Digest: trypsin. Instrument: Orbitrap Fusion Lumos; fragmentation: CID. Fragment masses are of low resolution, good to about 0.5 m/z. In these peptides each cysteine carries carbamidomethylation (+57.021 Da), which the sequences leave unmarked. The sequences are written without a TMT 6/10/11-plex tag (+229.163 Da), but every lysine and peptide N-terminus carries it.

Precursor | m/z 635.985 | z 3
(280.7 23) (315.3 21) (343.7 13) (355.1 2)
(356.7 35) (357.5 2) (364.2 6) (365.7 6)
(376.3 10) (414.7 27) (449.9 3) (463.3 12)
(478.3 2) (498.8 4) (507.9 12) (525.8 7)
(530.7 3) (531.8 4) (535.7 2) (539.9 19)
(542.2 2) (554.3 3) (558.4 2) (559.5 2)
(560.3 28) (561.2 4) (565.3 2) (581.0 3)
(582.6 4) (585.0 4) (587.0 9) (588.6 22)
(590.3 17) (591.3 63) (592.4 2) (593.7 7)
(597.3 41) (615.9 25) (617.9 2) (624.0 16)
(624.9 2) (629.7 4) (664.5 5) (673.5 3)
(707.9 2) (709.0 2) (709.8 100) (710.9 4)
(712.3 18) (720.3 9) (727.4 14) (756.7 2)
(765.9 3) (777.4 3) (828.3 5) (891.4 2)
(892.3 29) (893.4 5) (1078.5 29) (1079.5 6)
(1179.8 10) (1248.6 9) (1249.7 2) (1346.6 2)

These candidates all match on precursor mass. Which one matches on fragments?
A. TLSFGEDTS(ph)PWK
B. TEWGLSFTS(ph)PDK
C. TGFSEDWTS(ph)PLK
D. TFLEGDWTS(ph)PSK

Best fit: D
Matched fragment ions of the b and y series: 1 for A, 2 for B, 2 for C and 19 for D.

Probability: 99%
Peak labels: 591.3 b_3; 892.3 b_6; 1078.5 b_7; 560.3 y_3; 414.7 y_5(2+); 280.7 y_3(2+); 315.3 y_4-98(2+); 539.9 b_7(2+); 590.3 b_8(2+); 727.4 y_4; 463.3 y_2; 507.9 y_6(2+); 376.3 y_1; 1179.8 b_8; 1248.6 b_9-98; 720.3 b_4; 593.7 y_8(2+); 364.2 y_4(2+); 1079.5 b_7 iso1; 365.7 y_5-98(2+); 893.4 b_6 iso1; 828.3 y_5; 498.8 y_6-18(2+); 561.2 y_3 iso1; 777.4 b_5; 673.5 b_10-98(2+); 765.9 b_11(2+); 565.3 y_7(2+); 1346.6 b_9; 1249.7 b_9-98 iso1; 478.3 b_2; 592.4 b_3 iso1